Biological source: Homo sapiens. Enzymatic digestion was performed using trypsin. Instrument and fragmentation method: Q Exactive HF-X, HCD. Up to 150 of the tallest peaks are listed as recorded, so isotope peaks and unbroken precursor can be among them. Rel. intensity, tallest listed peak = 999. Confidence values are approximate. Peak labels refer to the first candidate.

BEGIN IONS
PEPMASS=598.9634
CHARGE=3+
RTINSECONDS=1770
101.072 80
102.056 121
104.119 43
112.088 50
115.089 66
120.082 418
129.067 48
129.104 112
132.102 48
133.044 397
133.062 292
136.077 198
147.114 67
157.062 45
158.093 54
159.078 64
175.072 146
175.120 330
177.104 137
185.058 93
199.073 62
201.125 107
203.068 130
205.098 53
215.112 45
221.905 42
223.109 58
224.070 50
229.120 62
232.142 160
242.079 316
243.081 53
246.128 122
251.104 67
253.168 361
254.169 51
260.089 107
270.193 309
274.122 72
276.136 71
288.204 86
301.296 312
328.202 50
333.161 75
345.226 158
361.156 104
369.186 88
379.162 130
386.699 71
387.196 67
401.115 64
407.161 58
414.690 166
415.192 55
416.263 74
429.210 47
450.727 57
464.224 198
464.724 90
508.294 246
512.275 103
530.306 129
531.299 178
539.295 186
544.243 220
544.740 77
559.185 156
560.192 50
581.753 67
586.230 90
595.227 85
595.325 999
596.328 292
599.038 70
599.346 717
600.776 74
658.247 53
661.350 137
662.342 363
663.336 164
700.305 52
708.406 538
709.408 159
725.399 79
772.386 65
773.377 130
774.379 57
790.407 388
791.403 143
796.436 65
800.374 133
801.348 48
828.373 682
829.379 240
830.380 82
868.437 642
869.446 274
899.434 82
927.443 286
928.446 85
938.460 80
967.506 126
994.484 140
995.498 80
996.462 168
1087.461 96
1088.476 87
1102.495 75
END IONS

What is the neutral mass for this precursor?
1793.868 Da, found by subtracting 1.00728 from the m/z and multiplying the difference by 3.

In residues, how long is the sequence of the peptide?
The peptide is 15 residues long.

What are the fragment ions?
y1 at 175.120 | y2 at 232.142 | y3 at 345.226 | y4 at 508.294 | y5 at 595.325 | y6 at 708.406 | y7 at 868.437 | y8 at 967.506 | b2 at 270.193 | b5 at 539.295 | b7 at 828.373 | b7^2 at 414.690 | b8 at 927.443 | b8^2 at 464.224 | b9 at 1087.461 | b9^2 at 544.243 | b10^2 at 600.776 | y1-17 at 158.093 | y2-17 at 215.112 | y3-17 at 328.202 | b2-17 at 253.168 | b13-18^2 at 773.377 | a7 at 800.374 | IS internal at 201.125 | SY-28 internal at 223.109 | EV internal at 229.120 | C(+57.02)I-28 internal at 246.128 | SY internal at 251.104 | C(+57.02)I internal at 274.122 | C(+57.02)IS internal at 361.156 | PGDC(+57.02)E internal at 559.185 | imm. E at 102.056 | imm. R-17 at 112.088 | imm. C(cam) at 133.044 | imm. Y at 136.077 | b2-17+i at 254.169 | b7^2+i at 415.192 | b8^2+i at 464.724 | b9^2+i at 544.740 | PGDC(+57.02)E internal+i at 560.192 | y5+i at 596.328 | y6+i at 709.408 | b7+i at 829.379 | b7+2i at 830.380 | y7+i at 869.446 | b8+i at 928.446

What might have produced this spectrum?
LRPGDC(+57.02)EVC(+57.02)ISYLGR
ID confidence: 99%
Close rivals: nothing close

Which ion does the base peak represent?
At m/z 595.325 the ion is y5, which denotes the last 5 residues (SYLGR), charge 1+.